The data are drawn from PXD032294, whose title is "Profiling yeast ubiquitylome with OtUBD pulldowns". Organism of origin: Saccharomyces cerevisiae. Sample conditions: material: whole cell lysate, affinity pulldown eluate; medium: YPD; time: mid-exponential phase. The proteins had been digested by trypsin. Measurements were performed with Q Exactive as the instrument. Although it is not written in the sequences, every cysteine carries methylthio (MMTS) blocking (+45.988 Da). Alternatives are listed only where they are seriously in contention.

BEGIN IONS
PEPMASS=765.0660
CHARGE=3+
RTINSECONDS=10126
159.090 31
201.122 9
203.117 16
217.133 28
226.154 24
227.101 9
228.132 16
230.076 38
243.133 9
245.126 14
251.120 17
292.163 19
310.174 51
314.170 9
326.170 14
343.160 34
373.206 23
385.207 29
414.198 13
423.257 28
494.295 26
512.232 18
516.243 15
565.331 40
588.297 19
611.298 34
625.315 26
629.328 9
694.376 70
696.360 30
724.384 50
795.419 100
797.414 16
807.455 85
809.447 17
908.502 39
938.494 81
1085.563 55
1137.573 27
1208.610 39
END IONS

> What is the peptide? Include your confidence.
VPEVGEIAINDAFMLEAAIYK (prob. 99%)

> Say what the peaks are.
227.10  PE internal
228.13  IN internal
230.08  ND internal
243.13  EI internal
292.16  y2-18
310.17  y2
314.17  EIA internal
326.17  b3
343.16  IND internal
385.21  LEAA internal
414.20  AIND internal
423.26  y3
494.30  y4
512.23  PEVGE internal
565.33  y5
611.30  b6
625.32  PEVGEI internal
694.38  y6
724.38  b7
795.42  b8
807.46  y7
908.50  b9
938.49  y8
1085.56  y9
1137.57  b11
1208.61  b12

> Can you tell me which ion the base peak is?
Ion b8 is the peak at m/z 795.419: the first 8 residues (VPEVGEIA), charge 1+.